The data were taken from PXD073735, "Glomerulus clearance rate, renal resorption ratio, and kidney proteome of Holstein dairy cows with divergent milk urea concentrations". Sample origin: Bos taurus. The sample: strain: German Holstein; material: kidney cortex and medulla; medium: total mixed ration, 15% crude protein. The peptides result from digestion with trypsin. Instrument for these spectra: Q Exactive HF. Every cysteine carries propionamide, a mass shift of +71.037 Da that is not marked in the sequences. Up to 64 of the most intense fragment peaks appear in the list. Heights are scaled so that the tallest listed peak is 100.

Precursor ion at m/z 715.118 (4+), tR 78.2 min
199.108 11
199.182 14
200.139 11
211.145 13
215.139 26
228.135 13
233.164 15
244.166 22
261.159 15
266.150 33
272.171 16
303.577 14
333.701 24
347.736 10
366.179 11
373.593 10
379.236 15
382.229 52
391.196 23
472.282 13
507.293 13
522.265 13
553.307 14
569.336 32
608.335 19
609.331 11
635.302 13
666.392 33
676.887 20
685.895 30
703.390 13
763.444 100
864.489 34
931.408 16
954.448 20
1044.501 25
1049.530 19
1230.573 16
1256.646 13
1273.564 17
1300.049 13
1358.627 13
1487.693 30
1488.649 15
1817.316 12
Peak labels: 763.44 [y7], 382.23 [y7 2+], 864.49 [y8], 666.39 [y6], 266.15 [int PPA], 569.34 [y5], 1487.69 [b13], 685.90 [y13 2+], 215.14 [b2], 1044.50 [b9], 333.70 [y6 2+], 676.89 [y13-H2O 2+], 608.34 [int PPALQT], 931.41 [b8], 272.17 [y2], 1230.57 [b10], 379.24 [int PPAL], 472.28 [y4], 211.15 [int LP], 1358.63 [b12], 507.29 [int PPALQ], 228.14 [y4-NH3 2+], 635.30 [b11-H2O 2+], 199.11 [int TP], 366.18 [int HDI]
Plausible peptides:
  TITEYAHDIWGAEPPALQTPPPSLPR - probable, 90%
Modifications: none
Calculated mass: 2856.4446 Da
Share of listed intensity explained: 68%
Cleavages seen: 12 of 25
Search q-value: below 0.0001
Protein match: Glycogen phosphorylase, brain form (PYGB, Q3B7M9)
Residues: 817-842
Observed mass: 2856.443 Da
Residues the ladder does not order: T1-I2, T3-D8, G11-A12, P14-Q18, S23-L24, P25-R26